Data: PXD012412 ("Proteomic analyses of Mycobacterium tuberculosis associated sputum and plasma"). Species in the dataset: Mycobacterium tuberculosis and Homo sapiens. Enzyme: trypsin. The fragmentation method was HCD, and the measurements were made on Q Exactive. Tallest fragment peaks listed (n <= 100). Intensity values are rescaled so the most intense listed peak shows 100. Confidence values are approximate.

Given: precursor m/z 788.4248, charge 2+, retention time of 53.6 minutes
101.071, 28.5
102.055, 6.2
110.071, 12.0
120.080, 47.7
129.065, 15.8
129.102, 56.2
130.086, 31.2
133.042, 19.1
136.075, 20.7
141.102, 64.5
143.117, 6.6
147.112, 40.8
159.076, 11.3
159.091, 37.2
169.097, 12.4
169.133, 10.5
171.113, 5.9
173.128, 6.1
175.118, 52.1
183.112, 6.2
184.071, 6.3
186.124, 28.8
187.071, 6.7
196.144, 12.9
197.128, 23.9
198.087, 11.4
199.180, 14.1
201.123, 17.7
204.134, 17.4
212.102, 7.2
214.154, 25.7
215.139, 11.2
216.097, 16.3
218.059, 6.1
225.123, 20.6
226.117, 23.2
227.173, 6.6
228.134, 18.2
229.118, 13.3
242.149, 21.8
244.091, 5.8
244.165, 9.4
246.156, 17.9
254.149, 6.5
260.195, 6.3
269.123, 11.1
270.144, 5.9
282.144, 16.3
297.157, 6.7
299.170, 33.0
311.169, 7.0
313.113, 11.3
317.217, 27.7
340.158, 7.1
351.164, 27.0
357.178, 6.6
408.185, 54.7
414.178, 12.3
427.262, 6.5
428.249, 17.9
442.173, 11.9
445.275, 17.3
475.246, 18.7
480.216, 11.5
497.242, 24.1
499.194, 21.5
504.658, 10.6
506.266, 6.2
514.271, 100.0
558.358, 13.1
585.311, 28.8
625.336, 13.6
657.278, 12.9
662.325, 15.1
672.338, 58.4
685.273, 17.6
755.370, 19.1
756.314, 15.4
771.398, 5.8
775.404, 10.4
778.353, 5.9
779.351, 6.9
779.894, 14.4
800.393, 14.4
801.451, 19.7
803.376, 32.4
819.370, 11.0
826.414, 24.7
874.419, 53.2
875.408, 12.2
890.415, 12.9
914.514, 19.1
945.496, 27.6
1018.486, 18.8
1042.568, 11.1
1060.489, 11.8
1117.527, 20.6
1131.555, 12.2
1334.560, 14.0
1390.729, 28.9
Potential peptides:
  K[+57.0215]GGSFQLNELQGLK	about even
  [+57.0215]-KGGSFQLNELQGLK	less likely
The peaks do not settle the modification site.
Precursor neutral mass: 1574.835 Da
Fragment assignments for the first candidate:
147.112  y1
260.195  y2
317.217  y3
445.275  y4
558.358  y5
801.451  y7
914.514  y8
1390.729  y13
662.325  b6
775.404  b7
1018.486  b9
129.102  y1-H2O
130.086  y1-NH3
427.262  y4-H2O
428.249  y4-NH3
226.117  b2-NH3
101.071  imm Q
102.055  imm E
120.080  imm F